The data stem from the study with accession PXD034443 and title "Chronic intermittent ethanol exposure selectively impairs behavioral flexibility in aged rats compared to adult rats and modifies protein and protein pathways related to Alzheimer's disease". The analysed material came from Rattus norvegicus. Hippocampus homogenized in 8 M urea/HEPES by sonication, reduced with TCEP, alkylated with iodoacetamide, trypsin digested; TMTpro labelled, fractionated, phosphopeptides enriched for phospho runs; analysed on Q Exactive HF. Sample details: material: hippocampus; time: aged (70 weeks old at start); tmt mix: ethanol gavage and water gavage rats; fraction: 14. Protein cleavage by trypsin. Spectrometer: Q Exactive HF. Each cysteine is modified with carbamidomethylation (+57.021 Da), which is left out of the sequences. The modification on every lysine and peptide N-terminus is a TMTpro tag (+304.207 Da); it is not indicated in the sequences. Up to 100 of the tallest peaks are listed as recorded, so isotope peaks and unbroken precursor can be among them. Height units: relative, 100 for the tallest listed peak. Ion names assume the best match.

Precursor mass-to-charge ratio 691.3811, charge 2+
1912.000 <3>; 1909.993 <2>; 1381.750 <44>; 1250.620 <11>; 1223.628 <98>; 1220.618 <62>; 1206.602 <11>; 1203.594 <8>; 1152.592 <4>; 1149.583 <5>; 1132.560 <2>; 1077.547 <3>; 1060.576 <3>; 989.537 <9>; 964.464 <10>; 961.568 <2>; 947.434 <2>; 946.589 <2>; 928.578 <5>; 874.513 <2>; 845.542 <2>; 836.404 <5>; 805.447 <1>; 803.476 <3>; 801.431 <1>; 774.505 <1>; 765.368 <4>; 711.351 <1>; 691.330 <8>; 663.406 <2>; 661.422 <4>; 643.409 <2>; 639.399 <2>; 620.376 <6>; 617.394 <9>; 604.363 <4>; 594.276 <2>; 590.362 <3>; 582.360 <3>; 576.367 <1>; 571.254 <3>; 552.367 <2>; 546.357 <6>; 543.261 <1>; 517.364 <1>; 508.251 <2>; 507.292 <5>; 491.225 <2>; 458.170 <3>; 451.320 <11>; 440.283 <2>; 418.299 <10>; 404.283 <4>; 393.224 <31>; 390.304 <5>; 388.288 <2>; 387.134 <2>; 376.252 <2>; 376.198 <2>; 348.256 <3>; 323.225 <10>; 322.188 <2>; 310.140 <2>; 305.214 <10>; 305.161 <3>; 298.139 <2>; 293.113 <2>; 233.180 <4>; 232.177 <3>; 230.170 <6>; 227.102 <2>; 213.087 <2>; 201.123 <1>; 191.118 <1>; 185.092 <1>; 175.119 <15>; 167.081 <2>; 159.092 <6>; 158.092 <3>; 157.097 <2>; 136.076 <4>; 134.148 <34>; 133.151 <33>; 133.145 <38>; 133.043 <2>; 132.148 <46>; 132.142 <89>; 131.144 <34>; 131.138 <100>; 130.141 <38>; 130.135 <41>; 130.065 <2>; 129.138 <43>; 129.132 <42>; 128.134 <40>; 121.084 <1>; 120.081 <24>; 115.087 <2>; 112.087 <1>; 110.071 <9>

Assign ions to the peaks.
112.087 imm(R-NH3), 120.081 imm(F), 121.084 imm(F) 13C, 128.134 tag reporter, 129.132 tag reporter, 129.138 tag reporter, 130.135 tag reporter, 130.141 tag reporter, 131.138 tag reporter, 131.144 tag reporter, 132.142 tag reporter, 132.148 tag reporter, 133.145 tag reporter, 133.151 tag reporter, 134.148 tag reporter, 158.092 y1-NH3, 159.092 imm(W), 175.119 y1, 305.161 y2-NH3, 305.214 intact tag, 322.188 y2, 376.198 y3-NH3, 390.304 a1, 393.224 y3, 418.299 b1, 491.225 y4-NH3, 508.251 y4, 546.357 b2, 617.394 b3, 765.368 y6, 803.476 b4, 836.404 y7, 874.513 b5, 947.434 y8-NH3, 964.464 y8, 989.537 b6, 1060.576 b7, 1381.750 p

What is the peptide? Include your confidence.
  IQAWADAFR [almost certain, 99%]

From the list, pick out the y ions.
y1, y2, y3, y4, y6, y7 and y8.

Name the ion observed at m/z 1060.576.
The peak at m/z 1060.576 belongs to b7, i.e. the first 7 residues (IQAWADA), charge 1+.